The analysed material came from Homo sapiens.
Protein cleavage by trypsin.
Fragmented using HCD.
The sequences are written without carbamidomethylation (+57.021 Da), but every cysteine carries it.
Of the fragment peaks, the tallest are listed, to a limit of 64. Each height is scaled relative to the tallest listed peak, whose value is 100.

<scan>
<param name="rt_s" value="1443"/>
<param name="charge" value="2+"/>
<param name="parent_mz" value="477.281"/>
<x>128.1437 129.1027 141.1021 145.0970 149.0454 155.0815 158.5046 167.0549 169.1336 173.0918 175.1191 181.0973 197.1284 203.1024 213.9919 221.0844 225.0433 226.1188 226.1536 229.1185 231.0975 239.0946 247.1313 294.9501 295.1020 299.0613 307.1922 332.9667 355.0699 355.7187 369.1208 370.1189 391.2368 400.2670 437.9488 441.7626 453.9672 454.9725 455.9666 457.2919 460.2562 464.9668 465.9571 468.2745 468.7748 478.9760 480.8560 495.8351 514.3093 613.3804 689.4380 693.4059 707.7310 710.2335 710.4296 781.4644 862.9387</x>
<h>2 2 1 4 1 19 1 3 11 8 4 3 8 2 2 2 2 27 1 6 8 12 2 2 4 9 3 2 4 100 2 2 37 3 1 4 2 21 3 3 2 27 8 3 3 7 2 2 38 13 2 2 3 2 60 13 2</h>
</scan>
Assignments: 175.1191: y1 +R; 400.2670: y3 +PK; 457.2919: y4 +G; 514.3093: y5 +G; 613.3804: y6 +V; 307.1922: y6^2; 710.4296: y7 +P; 355.7187: y7^2; 781.4644: y8 +A; 391.2368: y8^2; 441.7626: y9^2 +T; 173.0918: b2 +AT; 693.4059: y7-NH3; 155.0815: b2-H2O; 226.1188: b3-H2O; 145.0970: a2; 468.2745: precursor-H2O^2; 169.1336: int. PV-CO; 197.1284: int. PV; 226.1536: int. PK; 468.7748: precursor-H2O^2+i
Suggested sequence: ATAPVGGPKR
Estimated probability: 99%
Other candidates: none
Calculated mass: 952.5454 Da
Explained intensity: 70%
Bond coverage: 8 of 9
Source protein: Aurora kinase A (AURKA, O14965)
Location: 15-24
Measured neutral mass: 952.547 Da